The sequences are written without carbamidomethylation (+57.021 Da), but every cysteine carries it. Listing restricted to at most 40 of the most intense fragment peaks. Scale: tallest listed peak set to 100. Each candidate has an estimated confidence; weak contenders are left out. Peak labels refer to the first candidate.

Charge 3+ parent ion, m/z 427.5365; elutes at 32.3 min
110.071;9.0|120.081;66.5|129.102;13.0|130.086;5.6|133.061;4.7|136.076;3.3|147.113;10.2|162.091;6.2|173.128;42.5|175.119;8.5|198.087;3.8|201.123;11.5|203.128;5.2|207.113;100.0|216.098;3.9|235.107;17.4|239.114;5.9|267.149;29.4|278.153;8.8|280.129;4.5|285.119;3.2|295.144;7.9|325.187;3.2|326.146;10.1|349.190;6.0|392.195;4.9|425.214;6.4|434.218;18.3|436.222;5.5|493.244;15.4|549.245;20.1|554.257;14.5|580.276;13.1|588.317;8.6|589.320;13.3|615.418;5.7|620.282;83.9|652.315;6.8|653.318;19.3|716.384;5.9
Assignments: 147.113 is y1 +K, 278.153 is y2 +M, 349.190 is y3 +A, 436.222 is y4 +S, 493.244 is y5 +G, 580.276 is y6 +S, 326.146 is b3 +STH, 425.214 is b4 +V, 554.257 is b5 +E, 129.102 is y1-H2O, 130.086 is y1-NH3, 198.087 is GSA-H2O internal, 216.098 is GSA internal, 110.071 is imm. H, 120.081 is imm. F
Possible sequences:
1) STHVEFSGSAMK	99%
Modified residues: none
Formula: C54H85N15O19S
Monoisotopic mass: 1279.5867 Da
Intensity explained: 30%
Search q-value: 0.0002
Observed mass: 1279.588 Da

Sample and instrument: Sample source (organism): Phaffia rhodozyma. Sample details: strain: CBS 6938; genotype: wild type; material: cells; time: 12 h culture; extract: K-ε-GG ubiquitin remnant peptide enrichment. The enzyme used for digestion was trypsin. The peptide ions were fragmented by HCD; the mass spectrometer was Q Exactive HF-X.